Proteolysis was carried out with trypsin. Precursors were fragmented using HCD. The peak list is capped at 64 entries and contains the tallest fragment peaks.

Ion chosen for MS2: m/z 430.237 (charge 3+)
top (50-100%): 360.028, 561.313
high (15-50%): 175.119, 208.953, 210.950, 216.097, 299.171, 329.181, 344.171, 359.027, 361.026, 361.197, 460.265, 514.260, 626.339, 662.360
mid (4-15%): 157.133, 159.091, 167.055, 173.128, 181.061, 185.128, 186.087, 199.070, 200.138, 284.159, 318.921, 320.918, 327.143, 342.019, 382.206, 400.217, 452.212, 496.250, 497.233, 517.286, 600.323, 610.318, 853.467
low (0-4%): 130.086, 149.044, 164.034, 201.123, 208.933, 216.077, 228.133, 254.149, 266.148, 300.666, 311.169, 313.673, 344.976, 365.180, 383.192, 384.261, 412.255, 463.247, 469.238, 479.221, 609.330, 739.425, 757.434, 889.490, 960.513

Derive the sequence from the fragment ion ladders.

Since the precursor at m/z 430.237 has charge 3+, its neutral mass is 1287.689 Da.

With water plus a proton (19.018) as the starting point, the y ladder from the C-terminus reads:
y1 175.119: +156.101 = R
y2 361.197: +186.078 = W
y3 460.265: +99.068 = V
y4 561.313: +101.048 = T
y5 662.360: +101.047 = T
y7 889.490: +227.130 = tentatively A + R, or L/I + N, or Q + V, order unknown
How far from the last y ion to MH+? 399.21 = a gap that this step does not resolve

b series from the N-terminal end, starting value H+ (1.007):
b2 216.097: +215.090 = tentatively N + T, or Q + S, order unknown
b3 329.181: +113.084 = L/I
b4 400.217: +71.036 = A
b5 514.260: +114.043 = N

Joining the ladders at b 514.260 and y 662.360: 113.08 = L/I

Reading, N- to C-terminus: [215.090]LANLTTVWR (unresolved stretches are given as masses). L is written for L/I.

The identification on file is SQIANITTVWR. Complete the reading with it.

215.090: SQ, 215.091 by calculation
The peptide's calculated mass is 1287.694 Da.

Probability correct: 0.99
Interpreted peaks: 561.313 y4; 662.360 y5; 216.097 b2; 460.265 y3; 361.197 y2; 329.181 b3; 344.171 y2-NH3; 299.171 internal IAN; 175.119 y1; 514.260 b5; 400.217 b4; 610.318 b6-NH3; 497.233 b5-NH3; 186.087 internal AN; 173.128 internal TV-CO; 185.128 internal IA; 159.091 Imm-W; 200.138 internal NI-CO; 199.070 b2-NH3; 157.133 internal IA-CO; 496.250 b5-H2O; 382.206 b4-H2O; 383.192 b4-NH3; 228.133 internal NI; 889.490 y7; 757.434 y6-H2O; 311.169 b3-H2O; 412.255 internal IANI; 201.123 internal TV; 609.330 b6-H2O